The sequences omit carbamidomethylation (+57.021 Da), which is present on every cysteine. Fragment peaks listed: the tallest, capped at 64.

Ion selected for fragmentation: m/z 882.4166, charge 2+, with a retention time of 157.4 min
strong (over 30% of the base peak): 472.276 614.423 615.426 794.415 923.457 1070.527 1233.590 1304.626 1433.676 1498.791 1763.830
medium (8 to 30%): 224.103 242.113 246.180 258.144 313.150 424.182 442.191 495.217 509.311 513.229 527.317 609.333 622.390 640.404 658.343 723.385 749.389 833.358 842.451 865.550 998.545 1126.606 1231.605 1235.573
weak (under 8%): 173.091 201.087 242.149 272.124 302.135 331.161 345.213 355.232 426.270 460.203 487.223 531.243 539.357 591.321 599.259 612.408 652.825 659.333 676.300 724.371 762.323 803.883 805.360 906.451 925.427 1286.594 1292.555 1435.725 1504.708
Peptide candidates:
  GTTAEAYFEANHPEVK (very strong)
Calculated mass: 1762.8162 Da
Precursor error: +1.4 ppm
Explained intensity: 50%
Bonds covered: 11 of 15
Ions assigned: {"1070.527": "y9", "1304.626": "y11", "1233.590": "y10", "472.276": "y4", "923.457": "y8", "1763.830": "precursor", "794.415": "y7", "1433.676": "y12", "242.113": "b3-H2O", "513.229": "b6-H2O", "313.150": "b4-H2O", "723.385": "y6", "246.180": "y2", "442.191": "b5-H2O", "609.333": "y5", "1292.555": "b12", "173.091": "internal-TA", "676.300": "b7-H2O", "331.161": "b4", "1504.708": "y13", "302.135": "internal-TAE", "531.243": "b6", "591.321": "y5-H2O", "460.203": "b5", "201.087": "internal-AE", "652.825": "y11^2+", "272.124": "internal-AEA"}

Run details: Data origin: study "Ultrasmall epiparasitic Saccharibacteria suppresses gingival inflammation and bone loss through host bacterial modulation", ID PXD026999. Sampled organism(s): Schaalia odontolytica. Recorded for this sample: material: cell wall; medium: brain heart infusion (BHI) broth; time: 24 h growth; extract: mutanolysin-released cell wall proteins. The protein sample was treated with trypsin for digestion. Instrument for these spectra: Orbitrap Fusion.